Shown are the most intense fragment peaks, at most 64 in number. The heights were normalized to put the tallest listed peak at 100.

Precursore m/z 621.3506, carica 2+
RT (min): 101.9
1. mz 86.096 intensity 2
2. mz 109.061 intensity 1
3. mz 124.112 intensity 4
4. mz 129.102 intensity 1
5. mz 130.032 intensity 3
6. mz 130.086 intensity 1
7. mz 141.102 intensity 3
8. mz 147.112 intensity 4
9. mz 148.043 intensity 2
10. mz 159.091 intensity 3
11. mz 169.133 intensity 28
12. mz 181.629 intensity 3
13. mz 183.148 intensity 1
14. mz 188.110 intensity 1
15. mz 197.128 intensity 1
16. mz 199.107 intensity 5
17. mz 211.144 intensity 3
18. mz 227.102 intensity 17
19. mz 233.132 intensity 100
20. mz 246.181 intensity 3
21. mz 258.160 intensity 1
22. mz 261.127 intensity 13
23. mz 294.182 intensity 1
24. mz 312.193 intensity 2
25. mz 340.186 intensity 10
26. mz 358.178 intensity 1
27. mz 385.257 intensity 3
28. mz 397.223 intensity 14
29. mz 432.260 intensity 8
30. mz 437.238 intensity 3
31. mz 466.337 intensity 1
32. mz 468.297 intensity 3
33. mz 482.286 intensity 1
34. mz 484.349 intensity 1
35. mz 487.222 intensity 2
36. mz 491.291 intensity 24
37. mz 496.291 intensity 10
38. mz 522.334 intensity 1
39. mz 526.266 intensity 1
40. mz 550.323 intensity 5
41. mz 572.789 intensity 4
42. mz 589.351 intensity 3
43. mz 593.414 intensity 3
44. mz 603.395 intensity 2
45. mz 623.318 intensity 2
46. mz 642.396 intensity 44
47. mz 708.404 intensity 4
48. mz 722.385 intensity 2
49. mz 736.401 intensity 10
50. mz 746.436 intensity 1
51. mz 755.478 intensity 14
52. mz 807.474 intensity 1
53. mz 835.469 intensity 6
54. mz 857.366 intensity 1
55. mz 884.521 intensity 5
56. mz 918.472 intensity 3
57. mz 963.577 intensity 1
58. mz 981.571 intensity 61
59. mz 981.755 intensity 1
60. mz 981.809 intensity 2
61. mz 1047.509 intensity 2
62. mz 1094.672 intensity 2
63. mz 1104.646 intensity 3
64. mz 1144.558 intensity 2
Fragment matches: 86.10 immonium L/I, 129.10 y1-H2O, 130.09 y1-NH3, 147.11 y1, 159.09 immonium W, 183.15 internal-LP-CO, 197.13 b2-CH4SO, 199.11 internal-PE-CO, 211.14 internal-LP, 227.10 internal-PE, 233.13 a2, 246.18 y2, 261.13 b2, 294.18 b3-CH4SO, 340.19 internal-LPE, 358.18 b3, 397.22 internal-PLW, 432.26 y3, 437.24 internal-PEIP, 482.29 y8-H2O 2+, 487.22 b4, 491.29 y8 2+, 496.29 internal-PLWV, 550.32 internal-PEIPL, 589.35 precursor-CH4SO 2+, 642.40 y5, 736.40 internal-PEIPLW, 755.48 y6, 884.52 y7, 981.57 y8
Assignment: M[+15.9949]LPEIPLWVK
Match confidence: secure, 99%
Chemical formula: C60H96N12O14S
Precursor mass error: -1.9 ppm
Intensity explained: 78%
Backbone bonds with an ion: 7 of 9
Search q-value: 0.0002

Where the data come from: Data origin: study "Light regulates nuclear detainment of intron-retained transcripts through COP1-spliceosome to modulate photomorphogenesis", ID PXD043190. Sample organism: Arabidopsis thaliana. Sample details: genotype: DCS3 overexpression (HA tag); treatment: immunoprecipitation bait DCS3 (HA tag). Cleaved with trypsin. Instrument = Orbitrap Fusion; fragmentation = HCD.